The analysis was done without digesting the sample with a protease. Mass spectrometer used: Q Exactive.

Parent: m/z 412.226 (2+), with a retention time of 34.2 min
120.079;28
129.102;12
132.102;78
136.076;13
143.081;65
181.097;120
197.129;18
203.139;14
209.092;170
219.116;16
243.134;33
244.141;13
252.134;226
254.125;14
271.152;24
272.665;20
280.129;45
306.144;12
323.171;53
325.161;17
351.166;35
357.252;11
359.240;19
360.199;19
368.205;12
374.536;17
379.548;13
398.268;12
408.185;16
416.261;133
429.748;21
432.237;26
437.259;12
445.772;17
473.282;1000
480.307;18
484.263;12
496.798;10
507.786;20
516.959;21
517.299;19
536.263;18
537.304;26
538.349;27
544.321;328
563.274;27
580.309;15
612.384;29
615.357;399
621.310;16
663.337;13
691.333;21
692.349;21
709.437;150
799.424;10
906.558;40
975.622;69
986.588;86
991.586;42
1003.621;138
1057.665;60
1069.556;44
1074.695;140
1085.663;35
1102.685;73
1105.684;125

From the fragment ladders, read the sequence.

The precursor is at m/z 412.226, its charge is 2+, and its neutral mass is 822.437 Da.

Starting from water plus a proton (19.018), the y series reads from the C-terminus:
y1 132.102: +113.084 = L/I
y2 203.139: +71.037 = A
y3 359.240: +156.101 = R
y4 416.261: +57.021 = G
y5 473.282: +57.021 = G
y6 544.321: +71.039 = A
y7 615.357: +71.036 = A
Gap between the last y ion and the whole peptide (MH+): 208.09 = possibly A + H (order not shown)

b series, N-terminal end first, starting from the mass of a proton (1.007):
b2 209.092: +208.085 = possibly A + H (order not shown)
b3 280.129: +71.037 = A
b4 351.166: +71.037 = A
b5 408.185: +57.019 = G
b7 621.310: +213.125 = possibly G + R, or N + V (order not shown)
b8 692.349: +71.039 = A
From the final b ion to the whole peptide (MH+ minus water): 113.09 = L/I

Together the steps give [gap 208.085]AAGGRAL, with each open stretch written as its mass. Leu and Ile weigh the same, so both are written L.

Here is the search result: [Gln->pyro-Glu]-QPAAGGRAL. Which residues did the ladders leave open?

208.085: [Gln->pyro-Glu]-QP, 208.085 by calculation
Its calculated mass is 822.435 Da, and the precursor gives 822.437.

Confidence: very strong
Annotation:
132.102,y1+
203.139,y2+
359.240,y3+
416.261,y4+
473.282,y5+
544.321,y6+
272.665,y6++
615.357,y7+
209.092,b2+
280.129,b3+
351.166,b4+
408.185,b5+
621.310,b7+
692.349,b8+
181.097,a2+
252.134,a3+
323.171,a4+
143.081,AA internal
271.152,GGR internal